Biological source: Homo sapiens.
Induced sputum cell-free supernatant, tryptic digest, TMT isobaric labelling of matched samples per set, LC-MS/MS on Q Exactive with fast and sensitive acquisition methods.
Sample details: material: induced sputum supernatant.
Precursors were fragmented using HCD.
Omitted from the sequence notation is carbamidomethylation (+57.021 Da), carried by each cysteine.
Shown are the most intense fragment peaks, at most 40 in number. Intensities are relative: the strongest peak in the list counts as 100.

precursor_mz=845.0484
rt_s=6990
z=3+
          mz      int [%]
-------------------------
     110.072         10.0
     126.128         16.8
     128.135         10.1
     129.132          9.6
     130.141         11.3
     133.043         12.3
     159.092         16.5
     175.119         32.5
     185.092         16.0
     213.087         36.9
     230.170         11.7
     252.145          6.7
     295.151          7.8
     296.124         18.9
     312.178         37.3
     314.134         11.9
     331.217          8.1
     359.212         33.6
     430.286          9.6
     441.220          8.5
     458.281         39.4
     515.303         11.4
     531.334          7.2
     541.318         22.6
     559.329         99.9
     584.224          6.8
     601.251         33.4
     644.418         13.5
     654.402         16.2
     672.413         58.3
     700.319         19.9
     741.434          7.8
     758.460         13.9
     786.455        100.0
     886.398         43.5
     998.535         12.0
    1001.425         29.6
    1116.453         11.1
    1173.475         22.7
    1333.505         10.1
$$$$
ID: TKEVTINPDTTCGN[+0.9840]DWVCEHR (80%); or TKEVTINPDTTCGNDWVCEHR via the M+1 peak (10%)
Peaks accounted for for the first candidate: 175.119 (y1), 312.178 (y2), 441.220 (y3), 601.251 (y4), 700.319 (y5), 886.398 (y6), 1001.425 (y7), 1116.453 (y8), 1173.475 (y9), 1333.505 (y10), 295.151 (y2-NH3), 584.224 (y4-NH3), 296.124 (internal PDT-H2O), 314.134 (internal PDT), 110.072 (H immonium), 133.043 (C(cam) immonium), 159.092 (W immonium)